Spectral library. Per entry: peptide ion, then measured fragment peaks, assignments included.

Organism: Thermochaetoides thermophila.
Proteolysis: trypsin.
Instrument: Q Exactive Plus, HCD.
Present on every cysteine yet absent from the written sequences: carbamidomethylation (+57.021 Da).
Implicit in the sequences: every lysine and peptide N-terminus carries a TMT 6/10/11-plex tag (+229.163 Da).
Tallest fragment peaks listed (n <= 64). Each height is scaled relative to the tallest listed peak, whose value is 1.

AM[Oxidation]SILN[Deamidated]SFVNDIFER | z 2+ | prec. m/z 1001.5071
[107.778,0.024]
[120.081,0.035] imm F
[136.075,0.027]
[173.465,0.068]
[175.118,0.128] y1
[183.149,0.053]
[211.144,0.030]
[230.169,0.150] intact tag
[242.148,0.024]
[248.180,0.039]
[273.211,0.053] a1
[295.139,0.026]
[301.206,0.084] b1
[343.253,0.034]
[376.275,0.046]
[384.244,0.031] b2-CH4SO
[411.257,0.024]
[413.200,0.023]
[414.290,0.114]
[417.265,0.023]
[434.201,0.025] y3-NH3
[471.276,0.054] b3-CH4SO
[476.804,0.023]
[527.374,0.340]
[535.275,0.024] b3
[556.364,0.044]
[564.313,0.197] y4
[584.359,0.092] b4-CH4SO
[620.360,0.025] a4
[633.314,0.027]
[648.358,0.052] b4
[697.442,0.077] b5-CH4SO
[707.464,0.051]
[725.474,0.049]
[747.354,0.061]
[761.440,0.047] b5
[811.532,0.032]
[812.469,0.199] b6-CH4SO
[839.517,0.282]
[876.467,0.082] b6
[899.507,0.034] b7-CH4SO
[910.418,0.095]
[924.604,0.038]
[947.510,0.023]
[952.600,0.196]
[960.512,0.047]
[969.013,0.030]
[969.510,1.000] parent-CH4SO(2+)
[993.000,0.031] parent-NH3(2+)
[994.500,0.038]
[1023.500,0.040]
[1046.571,0.025] b8-CH4SO
[1071.494,0.025]
[1094.531,0.033]
[1126.550,0.378] y9
[1224.562,0.030]
[1241.577,0.161] y10
[1265.603,0.080]
[1354.662,0.070] y11
[1374.705,0.051] b11-CH4SO
[1380.624,0.039]
[1467.745,0.037] y12
[1554.775,0.028] y13
[1566.690,0.044]
Confidence: 99%

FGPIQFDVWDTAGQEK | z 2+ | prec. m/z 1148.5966
[110.071,0.089]
[173.149,0.076]
[173.465,0.412]
[173.474,0.056]
[176.159,0.068]
[230.169,1.000] intact tag
[240.133,0.074]
[248.180,0.057]
[349.242,0.194] a1
[376.274,0.577] y1
[377.237,0.394] b1
[432.228,0.084]
[434.259,0.280] b2
[489.360,0.050]
[505.317,0.236] y2
[561.272,0.063]
[572.322,0.081]
[588.427,0.081]
[616.401,0.273] a4
[633.375,0.129] y3
[644.395,0.316] b4
[661.422,0.063]
[690.396,0.458] y4
[692.308,0.051]
[696.461,0.054]
[724.455,0.331]
[744.459,0.086] a5
[761.436,0.248] y5
[772.454,0.339] b5
[805.390,0.061]
[857.502,0.173]
[862.481,0.697] y6
[891.524,0.074] a6
[919.517,0.142] b6
[920.422,0.170]
[960.572,0.058]
[971.546,0.070]
[977.509,0.348] y7
[1007.569,0.067]
[1034.548,0.777] b7
[1072.587,0.065]
[1105.625,0.062] a8
[1117.580,0.051]
[1120.653,0.091]
[1131.082,0.052]
[1133.612,0.278] b8
[1139.596,0.245] parent-H2O(2+)
[1140.096,0.464] parent-NH3(2+)
[1146.568,0.051] y8-NH3
[1163.585,0.505] y8
[1173.634,0.095]
[1207.680,0.137]
[1244.670,0.091]
[1262.201,0.099]
[1262.659,0.347] y9
[1319.688,0.108] b9
[1320.705,0.113]
[1377.674,0.213] y10
[1434.724,0.339] b10
[1503.704,0.051]
[1524.749,0.114] y11
[1525.745,0.129] y11 13C
[1535.769,0.064] b11
[1931.497,0.073]
Confidence: 99%